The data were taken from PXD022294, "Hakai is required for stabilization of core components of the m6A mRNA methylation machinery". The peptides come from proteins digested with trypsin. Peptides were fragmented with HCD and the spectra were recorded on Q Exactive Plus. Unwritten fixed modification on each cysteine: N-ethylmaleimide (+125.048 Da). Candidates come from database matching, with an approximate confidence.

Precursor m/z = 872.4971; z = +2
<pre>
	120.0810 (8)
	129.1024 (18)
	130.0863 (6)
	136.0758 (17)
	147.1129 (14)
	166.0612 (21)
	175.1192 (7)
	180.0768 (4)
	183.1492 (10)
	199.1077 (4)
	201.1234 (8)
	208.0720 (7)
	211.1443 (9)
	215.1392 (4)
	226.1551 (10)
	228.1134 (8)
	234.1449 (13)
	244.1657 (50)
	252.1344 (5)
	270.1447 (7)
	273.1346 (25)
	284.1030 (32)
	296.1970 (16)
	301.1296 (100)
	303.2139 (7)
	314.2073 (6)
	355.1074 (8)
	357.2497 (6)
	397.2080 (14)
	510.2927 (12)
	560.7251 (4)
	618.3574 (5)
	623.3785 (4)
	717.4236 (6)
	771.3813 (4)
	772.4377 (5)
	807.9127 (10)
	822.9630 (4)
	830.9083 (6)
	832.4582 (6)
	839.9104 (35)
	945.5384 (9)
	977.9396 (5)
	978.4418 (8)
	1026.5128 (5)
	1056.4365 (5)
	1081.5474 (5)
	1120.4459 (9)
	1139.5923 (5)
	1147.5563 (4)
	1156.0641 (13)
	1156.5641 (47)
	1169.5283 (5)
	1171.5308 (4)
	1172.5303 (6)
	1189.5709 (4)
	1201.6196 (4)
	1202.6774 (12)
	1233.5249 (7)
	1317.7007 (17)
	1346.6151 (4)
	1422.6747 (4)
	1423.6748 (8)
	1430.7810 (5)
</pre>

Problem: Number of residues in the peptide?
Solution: It has 16 residues.

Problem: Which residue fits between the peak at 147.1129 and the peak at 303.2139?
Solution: Gap 156.1010: arginine (R), residue mass 156.1011.

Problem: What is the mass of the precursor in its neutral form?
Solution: Neutral mass: 1742.980 Da; formula: (m/z − 1.00728) × 2.

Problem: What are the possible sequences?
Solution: VTLLDGSLLDVSIDRK
Certainty: very high
Close rivals: none in contention

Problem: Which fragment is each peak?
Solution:
y1-H2O	129.1024
y1-NH3	130.0863
y1	147.1129
b2	201.1234
b3-H2O	296.1970
y2	303.2139
b3	314.2073
y5	618.3574
y6	717.4236
y14++	772.4377
y15++	822.9630
y7	832.4582
y8	945.5384
y11	1202.6774
y12	1317.7007
y13	1430.7810

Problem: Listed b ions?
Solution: b2 and b3.

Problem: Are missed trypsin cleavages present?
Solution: Yes, 1; the enzyme did not cut after R15.

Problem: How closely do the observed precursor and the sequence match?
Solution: Theoretical m/z = 872.4962, thus error = +1.1 ppm.